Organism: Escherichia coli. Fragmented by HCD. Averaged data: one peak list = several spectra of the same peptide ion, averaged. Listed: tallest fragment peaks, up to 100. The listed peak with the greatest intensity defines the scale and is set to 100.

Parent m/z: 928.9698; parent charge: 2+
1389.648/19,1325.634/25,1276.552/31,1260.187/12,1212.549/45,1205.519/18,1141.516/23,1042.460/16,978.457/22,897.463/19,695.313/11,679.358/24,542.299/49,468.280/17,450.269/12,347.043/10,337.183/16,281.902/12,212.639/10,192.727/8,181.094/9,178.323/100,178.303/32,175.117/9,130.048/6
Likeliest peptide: VGPTLIAYSM(+15.99)EHPGAAAR
Est. probability: 0.90
Alternatives: nothing close
PTMs: oxidation on M10; Molecular formula: C81H129N23O25S; Explained intensity: 61%; Bonds covered: 7 of 17; From protein: Large ribosomal subunit protein uL10 (rplJ, P0A7J3); Position in protein: 77-94; Taxon: Escherichia coli; Residues whose order the peaks leave open: V1-L5, S9-E11, P13-A17
Ions assigned: 542.299: y6; 1212.549: y12-CH4SO; 1276.552: y12; 1325.634: y13-CH4SO; 679.358: y7; 1141.516: y11-CH4SO; 978.457: y10-CH4SO; 1389.648: y13; 1205.519: y11; 468.280: b5; 1042.460: y10; 337.183: b4-H2O; 450.269: b5-H2O; 695.313: y13++; 175.117: y1